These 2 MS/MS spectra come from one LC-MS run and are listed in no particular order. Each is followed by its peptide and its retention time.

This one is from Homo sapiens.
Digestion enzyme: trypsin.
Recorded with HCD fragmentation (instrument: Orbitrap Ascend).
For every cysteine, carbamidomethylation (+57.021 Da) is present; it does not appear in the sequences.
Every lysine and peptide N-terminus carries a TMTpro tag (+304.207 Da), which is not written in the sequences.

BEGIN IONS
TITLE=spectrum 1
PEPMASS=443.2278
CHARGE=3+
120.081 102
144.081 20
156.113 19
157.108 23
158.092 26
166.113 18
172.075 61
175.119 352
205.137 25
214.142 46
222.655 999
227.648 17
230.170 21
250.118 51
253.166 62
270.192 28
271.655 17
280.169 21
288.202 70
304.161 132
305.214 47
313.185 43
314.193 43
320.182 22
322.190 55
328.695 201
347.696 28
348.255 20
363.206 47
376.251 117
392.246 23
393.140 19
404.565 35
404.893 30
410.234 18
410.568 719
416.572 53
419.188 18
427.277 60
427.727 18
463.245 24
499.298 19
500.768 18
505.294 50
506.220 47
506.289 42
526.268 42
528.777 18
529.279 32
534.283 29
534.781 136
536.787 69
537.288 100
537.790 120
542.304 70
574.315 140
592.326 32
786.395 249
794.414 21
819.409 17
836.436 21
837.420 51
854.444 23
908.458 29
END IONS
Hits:
1. AES[+79.9663]PDLRR (99%)
Assigned peaks:
  157.108 y1-H2O
  158.092 y1-NH3
  166.113 y2++
  175.119 y1
  214.142 y3-NH3++
  222.655 y3++
  270.192 int LR
  271.655 y4-NH3++
  280.169 y4++
  305.214 cleaved tag
  314.193 y2-NH3
  320.182 y5-NH3++
  328.695 y5++
  348.255 a1
  363.206 y6-H3PO4++
  376.251 b1
  410.568 precursor-H3PO4+++
  427.277 y3-NH3
  427.727 y7-H3PO4++
  505.294 b2
  542.304 y4-NH3
  574.315 b3-H3PO4
  786.395 b5-H3PO4
  854.444 y7-H3PO4
RT: 27.9 min

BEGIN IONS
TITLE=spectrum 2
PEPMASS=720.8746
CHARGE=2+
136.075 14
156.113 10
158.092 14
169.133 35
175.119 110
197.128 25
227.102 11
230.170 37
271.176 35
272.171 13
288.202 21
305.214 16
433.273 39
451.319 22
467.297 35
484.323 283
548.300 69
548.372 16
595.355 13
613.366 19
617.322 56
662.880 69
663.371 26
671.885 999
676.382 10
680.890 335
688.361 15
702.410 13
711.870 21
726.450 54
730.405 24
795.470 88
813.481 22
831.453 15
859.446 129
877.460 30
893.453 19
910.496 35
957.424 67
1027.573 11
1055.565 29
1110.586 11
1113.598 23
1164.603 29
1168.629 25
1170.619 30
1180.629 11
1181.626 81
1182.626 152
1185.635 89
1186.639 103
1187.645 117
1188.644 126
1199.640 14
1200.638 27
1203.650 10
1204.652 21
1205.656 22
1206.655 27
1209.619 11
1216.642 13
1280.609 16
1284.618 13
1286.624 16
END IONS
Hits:
1. QDS[+79.9663]LEPVLR (99%)
Assigned peaks:
  158.092 y1-NH3
  169.133 int PV-CO
  175.119 y1
  197.128 int PV
  227.102 int EP
  271.176 y2-NH3
  288.202 y2
  305.214 cleaved tag
  433.273 b1
  467.297 y4-NH3
  484.323 y4
  548.300 b2
  595.355 y5-H2O
  613.366 y5
  617.322 b3-H3PO4
  671.885 precursor-H3PO4++
  711.870 precursor-H2O++
  726.450 y6
  730.405 b4-H3PO4
  795.470 y7-H3PO4
  859.446 b5-H3PO4
  893.453 y7
  910.496 y8-H3PO4
  957.424 b5
  1055.565 b7-H3PO4
RT: 45.7 min